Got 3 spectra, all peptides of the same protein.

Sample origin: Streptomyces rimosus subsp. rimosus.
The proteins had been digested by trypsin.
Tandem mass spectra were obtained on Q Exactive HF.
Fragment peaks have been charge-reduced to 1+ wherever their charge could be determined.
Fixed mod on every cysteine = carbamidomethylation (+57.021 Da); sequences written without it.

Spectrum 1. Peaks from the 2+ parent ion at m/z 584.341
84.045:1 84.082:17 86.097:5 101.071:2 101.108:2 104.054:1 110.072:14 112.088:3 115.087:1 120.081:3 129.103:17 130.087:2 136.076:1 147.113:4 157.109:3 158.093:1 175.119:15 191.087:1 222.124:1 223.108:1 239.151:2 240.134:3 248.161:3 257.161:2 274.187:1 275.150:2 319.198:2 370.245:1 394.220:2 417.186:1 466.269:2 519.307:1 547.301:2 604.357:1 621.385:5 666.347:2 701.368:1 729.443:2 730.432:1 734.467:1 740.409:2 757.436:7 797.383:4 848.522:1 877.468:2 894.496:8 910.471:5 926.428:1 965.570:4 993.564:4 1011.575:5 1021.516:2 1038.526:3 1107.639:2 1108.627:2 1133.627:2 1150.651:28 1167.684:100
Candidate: RYNIPIHVR
Probability correct: 99%
Other possibilities: n/a
Peaks accounted for: precursor (1167.684), y1 (175.119), imm H (110.072), b7 (894.496), b6 (757.436), imm L/I (86.097), y5 (621.385), y8 (1011.575), b8 (993.564), a8 (965.570), y1-18 (157.109), imm R-17 (112.088), y2-17 (257.161), y3-17 (394.220), a6 (729.443), b7-17 (877.468), b4 (547.301), b6-17 (740.409), y2 (274.187), y1-17 (158.093), y6 (734.467), a4 (519.307), imm Y (136.076), y5-17 (604.357), b3-17 (417.186)

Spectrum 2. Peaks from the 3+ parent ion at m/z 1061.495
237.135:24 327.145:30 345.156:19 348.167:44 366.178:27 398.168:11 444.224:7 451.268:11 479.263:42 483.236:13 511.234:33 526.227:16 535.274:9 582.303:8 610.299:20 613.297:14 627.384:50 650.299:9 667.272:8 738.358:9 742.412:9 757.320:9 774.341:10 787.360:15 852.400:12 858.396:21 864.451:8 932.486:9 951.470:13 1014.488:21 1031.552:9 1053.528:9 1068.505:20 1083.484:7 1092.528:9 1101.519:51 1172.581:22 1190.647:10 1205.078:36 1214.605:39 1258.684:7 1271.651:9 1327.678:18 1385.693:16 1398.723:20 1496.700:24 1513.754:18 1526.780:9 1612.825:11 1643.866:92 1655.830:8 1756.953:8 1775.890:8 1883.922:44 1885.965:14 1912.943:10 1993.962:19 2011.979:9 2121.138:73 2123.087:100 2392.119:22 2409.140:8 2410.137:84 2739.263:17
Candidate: GTWVSNEPQGDQPMEQAIISGVAHDTSEAK
Probability correct: 99%
Other possibilities: n/a
Peaks accounted for: y11 (1101.519), y18 (1883.922), y12 (1214.605), y23^2+ (1205.078), b3-18 (327.145), y23-17 (2392.119), y8 (858.396), y10 (1014.488), y14 (1398.723), b3 (345.156), y19-18 (1993.962), y13 (1327.678), y26 (2739.263), internal-PQGDQ (526.227), y7 (787.360), internal-PQGD (398.168), b7 (774.341), b7-17 (757.320), y21^2+ (1092.528), y15 (1526.780), y5 (535.274), y6 (650.299), y19 (2011.979), y23 (2409.140), y16 (1655.830), b4 (444.224)

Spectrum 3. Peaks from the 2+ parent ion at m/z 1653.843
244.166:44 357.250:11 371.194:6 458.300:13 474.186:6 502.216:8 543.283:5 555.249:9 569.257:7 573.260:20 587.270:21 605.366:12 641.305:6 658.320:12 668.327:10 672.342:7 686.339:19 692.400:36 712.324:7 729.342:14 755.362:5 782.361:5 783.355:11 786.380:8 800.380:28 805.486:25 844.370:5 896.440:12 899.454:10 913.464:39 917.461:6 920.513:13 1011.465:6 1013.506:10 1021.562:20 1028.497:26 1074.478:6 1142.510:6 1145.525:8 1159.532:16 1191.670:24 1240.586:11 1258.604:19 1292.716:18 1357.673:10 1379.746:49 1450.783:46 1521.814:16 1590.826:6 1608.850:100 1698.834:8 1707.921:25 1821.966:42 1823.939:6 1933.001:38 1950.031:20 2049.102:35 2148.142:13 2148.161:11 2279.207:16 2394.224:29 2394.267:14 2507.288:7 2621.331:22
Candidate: AIADSEVNIDMVVQNVSAASTGLTDISFTLPK
Probability correct: 99%
Other possibilities: n/a
Peaks accounted for: y16 (1608.850), y13 (1379.746), y14 (1450.783), y2 (244.166), y18 (1821.966), b9 (913.464), y19-17 (1933.001), y6 (692.400), y20 (2049.102), y23 (2394.224), b8 (800.380), b10 (1028.497), y7 (805.486), y17 (1707.921), y11 (1191.670), b6 (587.270), y9 (1021.562), y19 (1950.031), b7 (686.339), b12 (1258.604), y12 (1292.716), y22 (2279.207), b11 (1159.532), y15 (1521.814), y4 (458.300), y8 (920.513), b9-17 (896.440), y5 (605.366), b8-17 (783.355), y3 (357.250), b12-18 (1240.586), y21 (2148.161), b7-18 (668.327), b13 (1357.673), b16 (1698.834), b6-18 (569.257), y16-18 (1590.826), b4 (371.194), b11-17 (1142.510), b10-17 (1011.465)

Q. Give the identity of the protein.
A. Aspartokinase (ask1, A0ABY3Z3I3).

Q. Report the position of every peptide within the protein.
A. RYNIPIHVR (222-230), GTWVSNEPQGDQPMEQAIISGVAHDTSEAK (238-267), AIADSEVNIDMVVQNVSAASTGLTDISFTLPK (286-317).

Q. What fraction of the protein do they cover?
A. 17% of the sequence (71 out of 423 residues).